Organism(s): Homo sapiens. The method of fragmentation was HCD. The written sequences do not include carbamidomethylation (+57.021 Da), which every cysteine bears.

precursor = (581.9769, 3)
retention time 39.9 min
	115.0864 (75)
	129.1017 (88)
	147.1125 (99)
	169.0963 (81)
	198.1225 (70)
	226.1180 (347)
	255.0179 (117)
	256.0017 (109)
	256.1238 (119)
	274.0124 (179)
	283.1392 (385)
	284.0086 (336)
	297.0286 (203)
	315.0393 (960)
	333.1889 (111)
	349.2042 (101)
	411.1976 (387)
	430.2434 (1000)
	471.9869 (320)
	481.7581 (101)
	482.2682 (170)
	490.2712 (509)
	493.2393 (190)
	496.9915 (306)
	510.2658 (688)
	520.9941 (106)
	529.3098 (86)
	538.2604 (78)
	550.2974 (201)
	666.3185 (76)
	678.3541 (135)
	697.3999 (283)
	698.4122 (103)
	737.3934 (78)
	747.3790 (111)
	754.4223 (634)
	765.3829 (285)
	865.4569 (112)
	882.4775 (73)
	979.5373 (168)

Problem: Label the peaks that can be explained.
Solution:
- y(1)-H2O+, 129.10
- y(1)+, 147.11
- int(PA), 169.10
- int(PQ-CO), 198.12
- int(PQ), 226.12
- b(3)+, 283.14
- y(2)+, 333.19
- y(6)++, 349.20
- b(4)+, 411.20
- y(3)+, 430.24
- y(9)-NH3++, 481.76
- a(5)+, 482.27
- y(9)++, 490.27
- b(5)-NH3+, 493.24
- b(5)+, 510.27
- y(4)+, 529.31
- int(PASPQG), 538.26
- int(PQGPAV), 550.30
- b(7)+, 678.35
- y(6)+, 697.40
- y(7)-NH3+, 737.39
- b(8)-H2O+, 747.38
- y(7)+, 754.42
- b(8)+, 765.38
- y(8)-NH3+, 865.46
- y(8)+, 882.48
- y(9)+, 979.54

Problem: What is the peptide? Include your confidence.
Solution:
1. PGQQVPASPQGPAVPWK (secure, 99%)